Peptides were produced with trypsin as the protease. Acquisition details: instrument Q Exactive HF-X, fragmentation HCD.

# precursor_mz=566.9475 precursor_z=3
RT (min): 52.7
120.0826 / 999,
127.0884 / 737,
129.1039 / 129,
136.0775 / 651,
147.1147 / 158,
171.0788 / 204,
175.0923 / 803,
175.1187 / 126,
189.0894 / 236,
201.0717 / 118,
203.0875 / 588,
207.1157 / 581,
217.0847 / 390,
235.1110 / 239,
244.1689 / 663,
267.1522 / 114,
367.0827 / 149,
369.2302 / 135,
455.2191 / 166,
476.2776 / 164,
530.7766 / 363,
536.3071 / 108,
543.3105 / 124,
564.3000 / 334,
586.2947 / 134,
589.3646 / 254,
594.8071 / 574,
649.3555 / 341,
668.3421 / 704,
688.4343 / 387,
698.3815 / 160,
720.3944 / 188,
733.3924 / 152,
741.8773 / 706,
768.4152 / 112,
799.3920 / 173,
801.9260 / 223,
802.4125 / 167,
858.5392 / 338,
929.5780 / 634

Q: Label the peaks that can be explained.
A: 175.1187 y1 +R, 369.2302 y3 +PP, 530.7766 y8^2, 594.8071 y9^2 +Q, 668.3421 y10^2 +F, 741.8773 y11^2 +F, 799.3920 y12^2 +D, 217.0847 b2 +TD, 586.2947 y9-NH3^2, 189.0894 a2, 120.0826 imm. F, 136.0775 imm. Y

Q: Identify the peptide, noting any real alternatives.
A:
* TDFFQYWGERPPR, very high
Likely co-fragmented peptide: AMAGLVISEIK, 2+, precursor 566.33. Ions: 147.1147 y1, 203.0875 b2, 476.2776 y4, 589.3646 y5, 688.4343 y6, 858.5392 y8, 929.5780 y9